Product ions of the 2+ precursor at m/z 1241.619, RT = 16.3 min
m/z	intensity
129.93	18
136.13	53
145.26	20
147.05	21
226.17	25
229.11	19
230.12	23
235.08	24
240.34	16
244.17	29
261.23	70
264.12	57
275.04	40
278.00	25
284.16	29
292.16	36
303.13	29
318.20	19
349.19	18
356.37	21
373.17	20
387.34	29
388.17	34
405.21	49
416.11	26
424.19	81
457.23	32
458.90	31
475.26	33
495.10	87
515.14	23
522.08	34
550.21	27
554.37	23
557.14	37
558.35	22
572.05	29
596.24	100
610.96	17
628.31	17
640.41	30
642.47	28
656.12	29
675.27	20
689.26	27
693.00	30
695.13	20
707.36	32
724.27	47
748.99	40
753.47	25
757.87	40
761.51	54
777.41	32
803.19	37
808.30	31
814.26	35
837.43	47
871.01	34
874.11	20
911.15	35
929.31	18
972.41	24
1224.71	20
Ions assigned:
y1 +K	147.05
y2 +N	261.23
y3 +Y	424.19
y4 +A	495.10
y5 +T	596.24
y6 +Q	724.27
y7 +L	837.43
b2 +QY	292.16
b3 +L	405.21
b6 +STN	707.36
b13²⁺	757.87
y2-NH3	244.17
b2-NH3	275.04
b3-NH3	388.17
b4-NH3	475.26
b6-H2O	689.26
a2	264.12
Imm-Y	136.13
Best match: QYLSTNLVSHIEEMLQTAYNK
Reliability: 99%
PTMs: none
Intensity explained: 42%

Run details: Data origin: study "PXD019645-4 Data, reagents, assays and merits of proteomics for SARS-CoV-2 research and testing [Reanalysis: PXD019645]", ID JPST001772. The sample was digested using trypsin. The peptides were measured on Orbitrap Fusion Lumos. Low-resolution MS/MS; allow 0.5 m/z on fragment masses.